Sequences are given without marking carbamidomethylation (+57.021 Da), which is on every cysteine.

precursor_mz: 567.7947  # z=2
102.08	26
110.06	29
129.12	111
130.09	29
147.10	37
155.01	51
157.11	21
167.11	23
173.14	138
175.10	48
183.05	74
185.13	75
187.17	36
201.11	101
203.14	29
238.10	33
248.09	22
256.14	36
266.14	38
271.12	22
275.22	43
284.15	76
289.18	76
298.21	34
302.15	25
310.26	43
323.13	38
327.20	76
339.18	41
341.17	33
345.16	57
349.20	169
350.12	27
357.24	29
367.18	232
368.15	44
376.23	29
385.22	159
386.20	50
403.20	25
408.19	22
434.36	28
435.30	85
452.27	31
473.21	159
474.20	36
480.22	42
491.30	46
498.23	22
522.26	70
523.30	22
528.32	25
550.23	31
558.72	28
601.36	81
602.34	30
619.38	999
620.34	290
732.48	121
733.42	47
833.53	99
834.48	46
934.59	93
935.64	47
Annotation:
147.10 y1
275.22 y2
435.30 y3
522.26 y4
619.38 y5
310.26 y5^2
732.48 y6
367.18 y6^2
833.53 y7
934.59 y8
201.11 b2
302.15 b3
403.20 b4
129.12 y1-H2O
601.36 y5-H2O
183.05 b2-H2O
284.15 b3-H2O
385.22 b4-H2O
498.23 b5-H2O
102.08 a1
173.14 a2
386.20 b4-H2O isotope
523.30 y4 isotope
620.34 y5 isotope
733.42 y6 isotope
834.48 y7 isotope
935.64 y8 isotope
Putative peptide: EATTIPSCKK
Assignment confidence: firm
Calculated monoisotopic mass: 1133.5751 Da
Bond coverage: 8 of 9
Protein: Nascent polypeptide-associated complex subunit alpha, muscle-specific form (Naca, P70670)
Residues: 1671-1680
Taxon: Mus musculus

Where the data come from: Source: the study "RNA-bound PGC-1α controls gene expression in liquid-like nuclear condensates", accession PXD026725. Sample from Mus musculus. The protein sample was treated with trypsin for digestion. MS2 resolution: low (0.5 m/z tolerance).